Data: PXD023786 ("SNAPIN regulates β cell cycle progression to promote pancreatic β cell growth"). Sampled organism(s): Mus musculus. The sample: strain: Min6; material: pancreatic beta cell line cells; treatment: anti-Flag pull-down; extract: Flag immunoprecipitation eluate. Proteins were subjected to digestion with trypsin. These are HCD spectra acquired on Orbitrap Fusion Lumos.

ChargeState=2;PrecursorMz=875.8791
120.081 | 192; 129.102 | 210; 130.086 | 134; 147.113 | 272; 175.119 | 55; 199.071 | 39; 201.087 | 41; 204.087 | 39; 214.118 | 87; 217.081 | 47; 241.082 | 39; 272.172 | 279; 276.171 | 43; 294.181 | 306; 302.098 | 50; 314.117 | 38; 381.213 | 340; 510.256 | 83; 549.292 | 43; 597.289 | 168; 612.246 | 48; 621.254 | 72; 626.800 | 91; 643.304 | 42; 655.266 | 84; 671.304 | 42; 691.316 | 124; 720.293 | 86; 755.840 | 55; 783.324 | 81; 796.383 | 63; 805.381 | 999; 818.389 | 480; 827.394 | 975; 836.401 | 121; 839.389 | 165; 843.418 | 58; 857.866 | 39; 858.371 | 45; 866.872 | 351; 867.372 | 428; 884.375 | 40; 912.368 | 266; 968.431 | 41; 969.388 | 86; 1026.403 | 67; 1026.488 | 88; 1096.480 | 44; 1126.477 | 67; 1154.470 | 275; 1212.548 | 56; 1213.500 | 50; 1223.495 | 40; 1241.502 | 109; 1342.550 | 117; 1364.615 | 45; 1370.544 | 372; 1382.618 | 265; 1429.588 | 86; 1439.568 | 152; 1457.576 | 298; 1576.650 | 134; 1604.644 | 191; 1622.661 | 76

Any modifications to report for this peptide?
Yes. What should be reported: cyclisation to pyroglutamate on the N-terminus.

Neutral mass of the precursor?
1749.744 Da. Working: subtract the proton mass 1.00728 from the m/z, then multiply by 2.

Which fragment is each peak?
147.11: y1 +K; 294.18: y2 +F; 381.21: y3 +S; 510.26: y4 +E; 597.29: y5 +S; 839.39: y8 +GGQ; 968.43: y9 +E; 1096.48: y10 +Q; 626.80: y11 2+ +R; 691.32: y12 2+ +E; 755.84: y13 2+ +E; 241.08: b2 +[Gln->pyro-Glu]-QE; 655.27: b5 +EER; 783.32: b6 +Q; 912.37: b7 +E; 969.39: b8 +G; 1026.40: b9 +G; 1154.47: b10 +Q; 1241.50: b11 +S; 621.25: b11 2+; 1370.54: b12 +E; 1457.58: b13 +S; 1604.64: b14 +F; 129.10: y1-H2O; 130.09: y1-NH3; 276.17: y2-H2O; 1364.62: y12-NH3; 1223.50: b11-H2O; 612.25: b11-H2O 2+; 1439.57: b13-H2O; 720.29: b13-H2O 2+; 884.38: a7; 1126.48: a10; 1213.50: a11; 1342.55: a12; 1429.59: a13; 1576.65: a14; 866.87: parent-H2O 2+; 867.37: parent-NH3 2+; 199.07: SE-H2O internal; 217.08: SE internal; 120.08: Imm-F

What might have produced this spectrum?
[Gln->pyro-Glu]-QEEERQEGGQSESFK, high, 99%

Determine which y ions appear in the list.
y1, y2, y3, y4, y5, y8, y9, y10, y11, y12 and y13.

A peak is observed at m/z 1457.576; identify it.
The m/z 1457.576 peak is b13, meaning the first 13 residues (QEEERQEGGQSES), charge 1+.

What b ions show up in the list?
b2, b5, b6, b7, b8, b9, b10, b11, b12, b13 and b14.

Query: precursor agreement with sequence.
Taking 875.8794 as the calculated m/z, the error equals -0.3 ppm.